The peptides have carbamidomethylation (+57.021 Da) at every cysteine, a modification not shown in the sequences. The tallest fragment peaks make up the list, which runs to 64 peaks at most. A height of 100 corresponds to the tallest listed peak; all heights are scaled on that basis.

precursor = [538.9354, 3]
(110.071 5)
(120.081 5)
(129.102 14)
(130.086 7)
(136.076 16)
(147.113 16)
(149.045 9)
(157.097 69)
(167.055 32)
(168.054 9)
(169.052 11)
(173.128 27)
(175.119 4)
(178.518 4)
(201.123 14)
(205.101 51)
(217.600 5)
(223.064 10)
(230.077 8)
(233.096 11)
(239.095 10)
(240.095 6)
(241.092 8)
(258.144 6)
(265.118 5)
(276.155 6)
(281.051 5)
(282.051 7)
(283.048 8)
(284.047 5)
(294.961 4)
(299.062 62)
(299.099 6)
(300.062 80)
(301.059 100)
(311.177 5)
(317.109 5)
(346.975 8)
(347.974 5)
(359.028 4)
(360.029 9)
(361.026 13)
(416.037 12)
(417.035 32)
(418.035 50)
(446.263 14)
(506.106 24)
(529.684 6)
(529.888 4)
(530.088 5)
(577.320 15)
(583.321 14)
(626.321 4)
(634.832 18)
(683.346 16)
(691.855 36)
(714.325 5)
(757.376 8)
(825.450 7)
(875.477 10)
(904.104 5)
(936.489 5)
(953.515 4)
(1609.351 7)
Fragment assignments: 147.113 [y1], 276.155 [y2], 446.263 [y4], 583.321 [y5], 825.450 [y6], 953.515 [y7], 577.320 [y9^2+], 634.832 [y10^2+], 691.855 [y11^2+], 757.376 [y12^2+], 233.096 [b2], 129.102 [y1-H2O], 130.086 [y1-NH3], 258.144 [y2-H2O], 936.489 [y7-NH3], 626.321 [y10-NH3^2+], 683.346 [y11-NH3^2+], 205.101 [a2], 299.099 [internal NDS-H2O], 317.109 [internal NDS], 110.071 [immonium H]
Candidate sequences:
* TMNDSLQK(gg)HGLEK (confident)
Modified residues: a diglycine remnant of ubiquitin on K8 | Chemical formula: C66H111N21O24S | Monoisotopic mass: 1613.7832 Da | Precursor mass error: +0.8 ppm | Explained intensity: 27% | Cleavages seen: 10 of 12 | Protein: Putative fluoride ion transporter CrcB (A0A0F7STM8) | Order not shown by the fragments: S5-L6, G10-L11

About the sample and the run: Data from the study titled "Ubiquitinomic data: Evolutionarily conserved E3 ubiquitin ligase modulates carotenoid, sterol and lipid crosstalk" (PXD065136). Material from Phaffia rhodozyma was analysed. Experimental condition: strain: CBS 6938; genotype: wild type; material: cells; time: 12 h culture; extract: K-ε-GG ubiquitin remnant peptide enrichment. The peptides come from proteins digested with trypsin. Note that the data were acquired on Q Exactive HF-X with HCD fragmentation.